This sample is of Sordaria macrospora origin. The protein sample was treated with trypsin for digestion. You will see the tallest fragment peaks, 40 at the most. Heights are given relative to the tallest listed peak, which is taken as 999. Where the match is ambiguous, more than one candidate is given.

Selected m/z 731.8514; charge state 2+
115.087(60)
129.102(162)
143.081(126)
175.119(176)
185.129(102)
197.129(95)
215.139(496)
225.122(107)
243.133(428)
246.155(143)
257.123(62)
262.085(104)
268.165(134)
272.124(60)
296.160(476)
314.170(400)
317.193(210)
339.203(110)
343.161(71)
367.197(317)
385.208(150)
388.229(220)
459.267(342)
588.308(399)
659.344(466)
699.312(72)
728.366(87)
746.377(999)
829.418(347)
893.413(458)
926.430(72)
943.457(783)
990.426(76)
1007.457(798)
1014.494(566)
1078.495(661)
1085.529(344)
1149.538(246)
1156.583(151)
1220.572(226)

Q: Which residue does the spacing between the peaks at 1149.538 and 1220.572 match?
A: The difference is 71.034, which corresponds to alanine (A), residue mass 71.037.

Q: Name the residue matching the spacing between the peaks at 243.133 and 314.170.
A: Observed 71.037, residue mass 71.037, matched to alanine (A).

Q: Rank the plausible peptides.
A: ELAAANM[Oxidation]SAEAAAAR
Chance of being right: 99%
Could also be: nothing close

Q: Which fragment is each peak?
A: {"115.087": "internal AA-28", "143.081": "internal AA", "175.119": "y1", "185.129": "internal LA", "215.139": "a2", "225.122": "b2-18", "243.133": "b2", "246.155": "y2", "257.123": "internal AAN", "262.085": "internal NM[Oxidation]", "272.124": "internal AEA", "296.160": "b3-18", "314.170": "b3", "317.193": "y3", "343.161": "internal AEAA", "367.197": "b4-18", "385.208": "b4", "388.229": "y4", "459.267": "y5", "588.308": "y6", "659.344": "y7", "699.312": "b7-18", "728.366": "y8-18", "746.377": "y8", "829.418": "y9-64", "893.413": "y9", "943.457": "y10-64", "990.426": "y10-17", "1007.457": "y10", "1014.494": "y11-64", "1078.495": "y11", "1085.529": "y12-64", "1149.538": "y12", "1220.572": "y13"}

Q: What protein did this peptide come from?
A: Elongation factor G, mitochondrial (MEF1, A0A8S9A0X7), residues 73 to 87.